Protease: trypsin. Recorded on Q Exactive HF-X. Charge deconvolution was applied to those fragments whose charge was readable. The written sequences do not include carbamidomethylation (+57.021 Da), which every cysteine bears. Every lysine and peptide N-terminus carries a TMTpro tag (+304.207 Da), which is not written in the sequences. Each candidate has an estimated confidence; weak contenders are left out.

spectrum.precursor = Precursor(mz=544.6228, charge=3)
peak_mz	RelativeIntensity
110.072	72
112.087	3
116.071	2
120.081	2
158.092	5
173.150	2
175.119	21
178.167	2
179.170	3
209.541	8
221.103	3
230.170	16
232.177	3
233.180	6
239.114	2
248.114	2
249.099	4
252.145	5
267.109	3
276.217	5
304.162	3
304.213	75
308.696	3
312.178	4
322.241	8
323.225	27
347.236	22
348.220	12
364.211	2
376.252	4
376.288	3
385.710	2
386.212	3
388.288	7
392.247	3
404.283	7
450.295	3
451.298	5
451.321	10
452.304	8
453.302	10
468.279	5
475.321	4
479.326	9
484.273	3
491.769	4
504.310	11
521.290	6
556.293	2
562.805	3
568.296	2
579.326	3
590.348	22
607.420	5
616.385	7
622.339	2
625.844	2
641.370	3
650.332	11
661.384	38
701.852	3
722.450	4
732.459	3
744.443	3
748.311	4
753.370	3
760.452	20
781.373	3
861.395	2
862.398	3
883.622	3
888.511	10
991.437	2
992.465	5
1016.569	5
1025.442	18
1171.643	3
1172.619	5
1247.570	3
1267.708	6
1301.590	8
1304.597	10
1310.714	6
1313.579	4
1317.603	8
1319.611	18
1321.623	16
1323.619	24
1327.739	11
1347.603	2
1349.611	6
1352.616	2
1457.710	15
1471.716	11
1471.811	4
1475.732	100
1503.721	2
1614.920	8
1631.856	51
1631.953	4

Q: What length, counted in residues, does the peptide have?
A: It contains 8 residues.

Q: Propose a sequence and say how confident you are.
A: SEEMEDKR
Confidence in the match: confident, 99%

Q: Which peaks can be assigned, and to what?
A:
m/z 175.119: y1
m/z 607.420: y2
m/z 304.213: y2++
m/z 722.450: y3
m/z 491.769: y5++
m/z 556.293: y6++
m/z 392.247: b1
m/z 521.290: b2
m/z 650.332: b3
m/z 781.373: b4
m/z 1025.442: b6
m/z 158.092: y1-NH3
m/z 622.339: a3
m/z 1631.856: prec
m/z 112.087: immonium R-NH3

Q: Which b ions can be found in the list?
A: b1, b2, b3, b4 and b6.

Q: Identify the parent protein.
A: Protein cordon-bleu (LOC103055517, A0A9F2N4H5), residues 159 to 166.

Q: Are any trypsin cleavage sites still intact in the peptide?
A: 1 missed, following K7.

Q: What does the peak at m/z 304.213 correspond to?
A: That's y2++ at m/z 304.213, in other words the last 2 residues (KR), charge 2+.